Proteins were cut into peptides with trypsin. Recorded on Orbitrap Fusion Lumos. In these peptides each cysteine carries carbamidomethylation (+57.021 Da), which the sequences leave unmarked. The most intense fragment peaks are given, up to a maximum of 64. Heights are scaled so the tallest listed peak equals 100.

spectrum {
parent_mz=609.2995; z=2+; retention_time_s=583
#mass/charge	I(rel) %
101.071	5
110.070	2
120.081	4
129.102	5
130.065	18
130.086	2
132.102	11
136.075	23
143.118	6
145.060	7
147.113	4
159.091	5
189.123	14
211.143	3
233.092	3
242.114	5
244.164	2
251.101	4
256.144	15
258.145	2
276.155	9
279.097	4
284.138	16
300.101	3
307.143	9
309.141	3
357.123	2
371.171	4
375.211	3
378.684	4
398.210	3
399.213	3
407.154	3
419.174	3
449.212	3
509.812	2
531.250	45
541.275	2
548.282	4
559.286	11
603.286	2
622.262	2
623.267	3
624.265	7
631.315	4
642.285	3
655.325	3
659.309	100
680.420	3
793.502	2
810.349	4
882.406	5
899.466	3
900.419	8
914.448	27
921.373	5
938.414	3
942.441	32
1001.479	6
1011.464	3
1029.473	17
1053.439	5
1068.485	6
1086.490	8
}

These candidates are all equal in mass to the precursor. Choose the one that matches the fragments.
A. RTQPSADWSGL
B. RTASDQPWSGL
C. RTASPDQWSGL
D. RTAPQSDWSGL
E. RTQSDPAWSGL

Best fit: B
Matching the b and y ions to the spectrum gives 7 for A, 10 for B, 7 for C, 7 for D and 7 for E.

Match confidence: 99%
Peaks accounted for:
101.071 → immonium Q
132.102 → y1
145.060 → int. SG
159.091 → immonium W
189.123 → y2
256.144 → int. PW-28
258.145 → y3-18
276.155 → y3
284.138 → int. PW
371.171 → int. PWS
378.684 → b7(2+)
398.210 → b4-18
531.250 → b5
541.275 → y5-18
559.286 → y5
631.315 → a6
642.285 → b6-17
659.309 → b6
914.448 → a8
942.441 → b8
1001.479 → a9
1011.464 → b9-18
1029.473 → b9
1068.485 → b10-18
1086.490 → b10